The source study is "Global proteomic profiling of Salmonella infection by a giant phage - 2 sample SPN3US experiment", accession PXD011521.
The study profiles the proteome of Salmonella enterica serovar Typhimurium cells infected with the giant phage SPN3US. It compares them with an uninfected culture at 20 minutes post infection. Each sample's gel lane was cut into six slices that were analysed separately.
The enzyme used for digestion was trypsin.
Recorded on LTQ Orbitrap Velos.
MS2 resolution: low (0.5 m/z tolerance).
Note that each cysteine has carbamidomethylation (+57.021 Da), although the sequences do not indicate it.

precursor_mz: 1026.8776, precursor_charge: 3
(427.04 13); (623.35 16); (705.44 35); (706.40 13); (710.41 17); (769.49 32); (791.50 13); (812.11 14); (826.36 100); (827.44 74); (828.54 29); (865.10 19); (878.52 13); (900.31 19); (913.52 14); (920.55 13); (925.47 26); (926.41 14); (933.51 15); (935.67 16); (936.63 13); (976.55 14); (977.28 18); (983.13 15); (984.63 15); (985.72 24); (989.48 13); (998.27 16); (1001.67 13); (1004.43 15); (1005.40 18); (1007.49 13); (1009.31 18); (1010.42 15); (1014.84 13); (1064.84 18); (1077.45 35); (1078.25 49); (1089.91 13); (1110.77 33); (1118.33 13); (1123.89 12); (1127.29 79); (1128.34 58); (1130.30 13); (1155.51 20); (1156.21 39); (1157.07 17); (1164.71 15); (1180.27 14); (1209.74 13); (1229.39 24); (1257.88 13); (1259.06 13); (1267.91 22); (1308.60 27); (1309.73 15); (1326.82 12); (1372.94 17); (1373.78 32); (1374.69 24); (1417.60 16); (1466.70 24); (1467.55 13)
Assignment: [+42.0106]-ALDAIIASVTESLKEGDDVALVGFGTFAVK
Probability: 55%
Measured neutral mass: 3077.611 Da
Fragment annotation: 826.36 = y8, 1127.29 = b22++, 1077.45 = b21++, 769.49 = y7, 1308.60 = b13-H2O or b26++, 925.47 = y9, 985.72 = b19++, 1229.39 = b24++, 1466.70 = b29++, 1155.51 = b23++, 977.28 = y19++, 710.41 = b7, 933.51 = y18++, 926.41 = y9 M+1, 1257.88 = b25++, 878.52 = b17++ or b9-H2O, 989.48 = y29+++, 1326.82 = b13